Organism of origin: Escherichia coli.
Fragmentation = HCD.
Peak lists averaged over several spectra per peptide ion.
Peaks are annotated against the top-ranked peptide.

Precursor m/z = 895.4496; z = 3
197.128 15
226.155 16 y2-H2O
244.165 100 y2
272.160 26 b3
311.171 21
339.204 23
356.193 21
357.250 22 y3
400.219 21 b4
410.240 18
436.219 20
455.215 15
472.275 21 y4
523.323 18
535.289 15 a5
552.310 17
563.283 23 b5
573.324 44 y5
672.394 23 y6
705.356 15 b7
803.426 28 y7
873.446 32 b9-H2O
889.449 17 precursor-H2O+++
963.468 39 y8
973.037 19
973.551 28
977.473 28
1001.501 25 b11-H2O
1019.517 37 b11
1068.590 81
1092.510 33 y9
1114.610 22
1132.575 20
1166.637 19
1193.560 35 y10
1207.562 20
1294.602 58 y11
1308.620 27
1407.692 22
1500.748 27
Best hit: SALQYAASVAGLMI(+14.02)TTEC(+57.02)MVTDLPK
ID confidence: very high, 99%
PTMs: methylation on I14 and carbamidomethylation on C18 | Formula: C116H194N28O38S3 | Source protein: Chaperonin GroEL (groEL, P0A6F5) | Protein's organism: Escherichia coli | Order not fixed by the main ion series: S1-L3, S8-G11, L12-I14, P24-K25